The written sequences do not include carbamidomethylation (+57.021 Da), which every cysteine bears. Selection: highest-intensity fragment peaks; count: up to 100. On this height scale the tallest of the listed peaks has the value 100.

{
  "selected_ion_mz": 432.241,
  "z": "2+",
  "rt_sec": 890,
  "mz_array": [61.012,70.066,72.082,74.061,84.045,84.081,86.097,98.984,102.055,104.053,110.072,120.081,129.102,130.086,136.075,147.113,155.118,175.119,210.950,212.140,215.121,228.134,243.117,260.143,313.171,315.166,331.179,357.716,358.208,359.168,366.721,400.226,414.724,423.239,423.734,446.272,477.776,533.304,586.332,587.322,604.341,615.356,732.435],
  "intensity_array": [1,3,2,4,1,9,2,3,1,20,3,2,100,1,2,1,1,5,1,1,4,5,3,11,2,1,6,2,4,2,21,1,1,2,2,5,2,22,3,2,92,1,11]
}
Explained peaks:
- y6+, 604.341
- y5+, 533.304
- y7++, 366.721
- immonium M, 104.053
- b2+, 260.143
- y7+, 732.435
- immonium K-NH3, 84.081
- b3+, 331.179
- y1+, 175.119
- y4+, 446.272
- immonium T, 74.061
- y7-NH3++, 358.208
- b2-NH3+, 243.117
- y6-H2O+, 586.332
- b3-H2O+, 313.171
- immonium L/I, 86.097
- parent-H2O++, 423.239
- y7-H2O++, 357.716
Best hit: MKASGTLR [confident, 99%]
PTMs: none | Elemental formula: C35H66N12O11S | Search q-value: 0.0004 | Protein's organism: Homo sapiens | Measured neutral mass: 862.467 Da | Order not fixed by the main ion series: G5-L7

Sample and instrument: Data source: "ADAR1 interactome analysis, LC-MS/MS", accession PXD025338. Derived from Homo sapiens. The sample: strain: HEK-293T; material: cells. Proteins were cut into peptides with trypsin. Fragment spectra were generated by HCD and measured on Q Exactive.